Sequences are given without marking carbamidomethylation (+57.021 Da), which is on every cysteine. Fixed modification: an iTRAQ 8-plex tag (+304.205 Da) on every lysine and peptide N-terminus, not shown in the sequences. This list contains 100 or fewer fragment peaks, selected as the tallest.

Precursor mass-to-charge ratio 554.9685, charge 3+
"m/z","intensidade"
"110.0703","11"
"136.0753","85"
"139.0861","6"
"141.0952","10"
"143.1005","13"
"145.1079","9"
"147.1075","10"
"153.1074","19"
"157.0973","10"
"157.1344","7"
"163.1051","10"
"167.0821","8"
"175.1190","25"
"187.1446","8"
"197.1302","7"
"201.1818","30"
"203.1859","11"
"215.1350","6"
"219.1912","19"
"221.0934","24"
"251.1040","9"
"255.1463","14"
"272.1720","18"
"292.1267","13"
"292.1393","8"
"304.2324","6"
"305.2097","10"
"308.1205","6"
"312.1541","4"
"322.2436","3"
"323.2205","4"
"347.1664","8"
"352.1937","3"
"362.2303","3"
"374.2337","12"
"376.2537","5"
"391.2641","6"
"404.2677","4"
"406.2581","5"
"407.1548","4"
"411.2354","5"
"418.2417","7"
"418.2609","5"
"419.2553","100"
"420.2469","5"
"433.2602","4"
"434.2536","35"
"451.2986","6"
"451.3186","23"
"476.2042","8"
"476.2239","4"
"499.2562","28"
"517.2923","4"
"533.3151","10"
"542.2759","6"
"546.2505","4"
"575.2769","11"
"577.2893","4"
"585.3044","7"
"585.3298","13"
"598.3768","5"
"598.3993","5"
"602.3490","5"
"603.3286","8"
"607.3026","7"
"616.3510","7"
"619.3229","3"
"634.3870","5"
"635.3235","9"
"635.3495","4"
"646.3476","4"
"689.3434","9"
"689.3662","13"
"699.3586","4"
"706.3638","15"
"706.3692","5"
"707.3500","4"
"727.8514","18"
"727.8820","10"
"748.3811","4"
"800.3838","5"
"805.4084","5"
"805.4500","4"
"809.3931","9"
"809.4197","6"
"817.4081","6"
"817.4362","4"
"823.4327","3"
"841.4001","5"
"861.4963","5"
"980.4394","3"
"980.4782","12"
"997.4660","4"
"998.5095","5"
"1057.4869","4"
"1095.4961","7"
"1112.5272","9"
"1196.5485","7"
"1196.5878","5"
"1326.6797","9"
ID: EVTLNNLVEGDR - probable
Mods: only the fixed ones | Mass error: -3.3 ppm | Bonds covered: 6 of 11 | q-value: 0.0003 | Protein match: UDP-glycosyltransferase (Ahy_A04g017546, A0A445DBE6) | Residues whose order the peaks leave open: V2-N5, N6-L7, G10-D11
Labelled peaks: y1 (175.1190); y3 (347.1664); y4 (476.2042); y5 (575.2769); b1 (434.2536); b5 (861.4963); a1 (406.2581); cleaved tag (305.2097)

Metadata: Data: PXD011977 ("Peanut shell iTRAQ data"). Source organism: Arachis hypogaea. Conditions of this sample: run type: fraction series; material: shell; extract: high-pH reversed-phase peptide fraction; itraq channels: mixed treatment conditions. The digestion used trypsin. The instrument was TripleTOF 5600.